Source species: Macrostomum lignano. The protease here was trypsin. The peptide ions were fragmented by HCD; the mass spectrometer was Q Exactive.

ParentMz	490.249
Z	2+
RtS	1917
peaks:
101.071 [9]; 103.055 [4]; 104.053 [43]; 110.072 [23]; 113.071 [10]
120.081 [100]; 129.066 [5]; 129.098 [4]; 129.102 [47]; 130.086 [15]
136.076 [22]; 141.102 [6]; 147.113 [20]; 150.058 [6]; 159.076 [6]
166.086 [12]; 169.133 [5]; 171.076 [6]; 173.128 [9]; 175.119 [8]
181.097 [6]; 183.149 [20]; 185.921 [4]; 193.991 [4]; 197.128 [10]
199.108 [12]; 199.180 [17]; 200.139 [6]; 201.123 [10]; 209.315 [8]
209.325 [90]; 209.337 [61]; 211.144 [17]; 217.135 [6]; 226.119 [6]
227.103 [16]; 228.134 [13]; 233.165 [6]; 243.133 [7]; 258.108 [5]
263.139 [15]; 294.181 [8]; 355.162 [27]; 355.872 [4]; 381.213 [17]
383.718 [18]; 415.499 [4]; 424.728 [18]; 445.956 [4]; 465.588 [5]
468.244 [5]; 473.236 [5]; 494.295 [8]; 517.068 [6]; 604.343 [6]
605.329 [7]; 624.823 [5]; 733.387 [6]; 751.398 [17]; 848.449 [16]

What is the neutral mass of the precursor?
978.483 Da; that is (m/z − 1.00728) times 2.

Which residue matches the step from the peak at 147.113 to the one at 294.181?
Gap: 147.068 | Match: phenylalanine (F) | Residue mass: 147.068

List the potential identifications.
MPEQISFK
Confidence: 0.99

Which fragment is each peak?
[(101.071, "Q immonium"), (104.053, "M immonium"), (120.081, "F immonium"), (129.102, "y1-H2O"), (130.086, "y1-NH3"), (147.113, "y1"), (294.181, "y2"), (355.162, "int(PEQ)"), (381.213, "y3"), (424.728, "y7^2+"), (468.244, "int(PEQI)"), (494.295, "y4"), (604.343, "y5-H2O"), (605.329, "y5-NH3"), (733.387, "y6-H2O"), (751.398, "y6"), (848.449, "y7")]

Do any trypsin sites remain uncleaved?
No, none.

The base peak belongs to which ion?
For m/z 120.081, the assignment is F immonium: the immonium ion of phenylalanine.

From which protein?
E1 ubiquitin-activating enzyme (A0A1I8ICF6), residues 414 to 421; it is shared, with other genes numbering 7.

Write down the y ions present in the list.
y1, y2, y3, y4, y6 and y7.